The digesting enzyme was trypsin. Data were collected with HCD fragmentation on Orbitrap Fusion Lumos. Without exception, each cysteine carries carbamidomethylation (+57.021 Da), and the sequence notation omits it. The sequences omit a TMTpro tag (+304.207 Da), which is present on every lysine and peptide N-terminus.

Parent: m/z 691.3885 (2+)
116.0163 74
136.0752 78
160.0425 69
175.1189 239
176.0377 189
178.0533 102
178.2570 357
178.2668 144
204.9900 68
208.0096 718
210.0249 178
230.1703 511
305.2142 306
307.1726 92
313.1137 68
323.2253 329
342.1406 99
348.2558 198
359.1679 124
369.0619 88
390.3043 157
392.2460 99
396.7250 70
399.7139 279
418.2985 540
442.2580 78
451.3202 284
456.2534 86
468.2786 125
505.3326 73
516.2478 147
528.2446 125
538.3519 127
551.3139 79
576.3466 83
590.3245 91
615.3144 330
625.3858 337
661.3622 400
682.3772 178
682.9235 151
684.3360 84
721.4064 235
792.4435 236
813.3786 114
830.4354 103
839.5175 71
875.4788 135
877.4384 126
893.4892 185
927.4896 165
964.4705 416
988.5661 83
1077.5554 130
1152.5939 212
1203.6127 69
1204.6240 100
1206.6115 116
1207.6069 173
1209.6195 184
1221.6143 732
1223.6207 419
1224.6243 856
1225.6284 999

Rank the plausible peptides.
ISSELEMLR (95%)

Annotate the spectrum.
[(175.1189, "y1"), (305.2142, "whole tag"), (390.3043, "a1"), (418.2985, "b1"), (505.3326, "b2"), (661.3622, "y5"), (682.3772, "prec-18^2+"), (721.4064, "b4"), (877.4384, "y7"), (964.4705, "y8")]

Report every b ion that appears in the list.
b1, b2 and b4.

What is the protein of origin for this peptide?
Leucine zipper protein 1 (Luzp1, Q8R4U7), residues 151 to 159.

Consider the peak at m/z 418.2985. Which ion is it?
Ion b1 is the peak at m/z 418.2985: the first residue (I), charge 1+.

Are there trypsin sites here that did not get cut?
None.